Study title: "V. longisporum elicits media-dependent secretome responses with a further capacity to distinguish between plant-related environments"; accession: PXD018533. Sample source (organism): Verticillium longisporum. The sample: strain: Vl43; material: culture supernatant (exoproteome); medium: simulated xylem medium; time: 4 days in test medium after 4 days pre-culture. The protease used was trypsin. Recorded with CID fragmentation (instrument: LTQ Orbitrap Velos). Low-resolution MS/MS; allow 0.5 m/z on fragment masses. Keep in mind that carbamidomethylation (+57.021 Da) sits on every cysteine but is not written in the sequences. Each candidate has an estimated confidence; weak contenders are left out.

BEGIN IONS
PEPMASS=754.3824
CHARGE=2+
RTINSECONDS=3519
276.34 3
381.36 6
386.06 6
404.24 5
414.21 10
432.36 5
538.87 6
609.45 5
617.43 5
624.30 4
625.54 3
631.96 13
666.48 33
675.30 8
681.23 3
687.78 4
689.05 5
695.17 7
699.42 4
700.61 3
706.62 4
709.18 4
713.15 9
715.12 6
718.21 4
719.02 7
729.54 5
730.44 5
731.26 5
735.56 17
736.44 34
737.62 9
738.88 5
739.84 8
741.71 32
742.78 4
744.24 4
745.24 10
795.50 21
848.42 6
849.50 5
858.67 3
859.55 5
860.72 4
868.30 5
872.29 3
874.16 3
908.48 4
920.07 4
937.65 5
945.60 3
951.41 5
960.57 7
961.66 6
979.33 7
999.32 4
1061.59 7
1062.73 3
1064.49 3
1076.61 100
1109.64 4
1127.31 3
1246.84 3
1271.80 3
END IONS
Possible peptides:
* ASSWPAIWDLYAK, near certain, 99%
Modified residues: none
Formula: C73H102N16O19
Calculated mass: 1506.7507 Da
Error: -0.3 ppm
Share of listed intensity explained: 42%
Bonds covered: 6 of 12
Taxon: Verticillium longisporum
Observed mass: 1506.750 Da
Annotated peaks: [(381.36, "y3"), (609.45, "y5"), (795.50, "y6"), (908.48, "y7"), (1076.61, "y9"), (631.96, "y10 2+"), (432.36, "b4"), (713.15, "b7"), (666.48, "y11-H2O 2+"), (414.21, "b4-H2O"), (1109.64, "b10-H2O"), (404.24, "a4"), (745.24, "p-H2O 2+")]